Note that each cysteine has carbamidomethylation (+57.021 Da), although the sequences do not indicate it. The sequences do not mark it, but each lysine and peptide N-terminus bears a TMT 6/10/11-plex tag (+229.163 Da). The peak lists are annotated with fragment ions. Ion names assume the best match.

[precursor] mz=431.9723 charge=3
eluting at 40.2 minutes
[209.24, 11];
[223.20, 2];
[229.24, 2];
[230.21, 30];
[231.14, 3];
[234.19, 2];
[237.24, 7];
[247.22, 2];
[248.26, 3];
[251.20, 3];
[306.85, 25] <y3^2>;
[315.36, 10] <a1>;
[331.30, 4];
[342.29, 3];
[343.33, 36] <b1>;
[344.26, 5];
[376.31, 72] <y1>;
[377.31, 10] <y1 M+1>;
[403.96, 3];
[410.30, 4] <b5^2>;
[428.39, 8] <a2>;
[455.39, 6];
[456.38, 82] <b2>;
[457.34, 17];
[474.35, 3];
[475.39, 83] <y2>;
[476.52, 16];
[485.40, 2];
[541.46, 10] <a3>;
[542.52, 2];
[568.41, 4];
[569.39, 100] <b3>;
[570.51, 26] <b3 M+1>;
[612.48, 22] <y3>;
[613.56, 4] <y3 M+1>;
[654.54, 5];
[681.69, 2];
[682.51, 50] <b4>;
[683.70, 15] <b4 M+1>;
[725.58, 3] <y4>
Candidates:
- LLLLHVK | 99%
Mods: only the fixed ones; Theoretical neutral mass: 1292.8950 Da; Precursor error: +0.1 ppm; Bond coverage: 6 of 6; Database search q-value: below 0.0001; Observed mass: 1292.895 Da; Order not shown by the fragments: none

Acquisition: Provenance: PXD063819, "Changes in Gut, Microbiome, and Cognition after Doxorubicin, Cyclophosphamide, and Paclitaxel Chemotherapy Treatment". Organism: Mus musculus. Mice were treated with chemotherapy (doxorubicin, cyclophosphamide and paclitaxel) to relate intestinal inflammation, gut microbiome changes and cognitive changes. Proteins were quantified in one TMT multiplex combining treated and control samples, split into basic-pH super-fractions. The enzyme used for digestion was trypsin. The mass spectrometer was Orbitrap Eclipse. The fragment scans are low resolution (about ±0.5 m/z).